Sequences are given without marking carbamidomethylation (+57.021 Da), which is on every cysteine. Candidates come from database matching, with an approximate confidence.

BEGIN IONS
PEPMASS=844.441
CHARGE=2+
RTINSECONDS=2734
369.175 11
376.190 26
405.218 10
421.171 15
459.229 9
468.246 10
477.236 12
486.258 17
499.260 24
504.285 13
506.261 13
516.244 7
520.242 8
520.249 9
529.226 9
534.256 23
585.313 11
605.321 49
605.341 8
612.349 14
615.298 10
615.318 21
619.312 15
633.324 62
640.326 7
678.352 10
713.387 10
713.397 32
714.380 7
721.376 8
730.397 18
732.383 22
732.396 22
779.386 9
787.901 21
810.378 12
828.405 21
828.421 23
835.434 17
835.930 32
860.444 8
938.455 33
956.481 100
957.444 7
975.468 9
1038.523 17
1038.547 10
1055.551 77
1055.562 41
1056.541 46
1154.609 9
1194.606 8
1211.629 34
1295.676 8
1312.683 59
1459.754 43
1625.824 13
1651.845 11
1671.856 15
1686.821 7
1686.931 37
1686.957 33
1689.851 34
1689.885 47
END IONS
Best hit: LDFTGVVQN(+0.98)TITNHK - secure, 99%
Chemical formula: C74H118N20O25; Matched intensity: 58%; Cleavages seen: 11 of 14; From protein: RHS repeat-associated core domain-containing protein (D1632_15395, A0A3M7L9P9); Protein positions: 460-474; Species: Chryseobacterium nematophagum; Neutral mass: 1686.867 Da
Peak annotations:
m/z 499.260: y4
m/z 612.349: y5
m/z 713.397: y6
m/z 828.421: y7
m/z 956.481: y8
m/z 1055.551: y9
m/z 1154.609: y10
m/z 1211.629: y11
m/z 1312.683: y12
m/z 1459.754: y13
m/z 787.901: y14(2+)
m/z 376.190: b3
m/z 477.236: b4
m/z 534.256: b5
m/z 633.324: b6
m/z 732.396: b7
m/z 860.444: b8
m/z 975.468: b9
m/z 938.455: y8-H2O
m/z 1038.523: y9-NH3
m/z 1194.606: y11-NH3
m/z 1295.676: y12-NH3
m/z 721.376: y13-H2O(2+)
m/z 779.386: y14-NH3(2+)
m/z 459.229: b4-H2O
m/z 516.244: b5-H2O
m/z 615.318: b6-H2O
m/z 714.380: b7-H2O
m/z 506.261: a5
m/z 835.434: p-H2O(2+)
m/z 835.930: p-NH3(2+)
m/z 421.171: internal DFTG

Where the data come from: Source species: Chryseobacterium nematophagum. Sample conditions: material: culture supernatant (secreted proteins); genotype: wild type; time: overnight culture; extract: TCA precipitation. Digestion was done with trypsin. The spectra were recorded on timsTOF HT.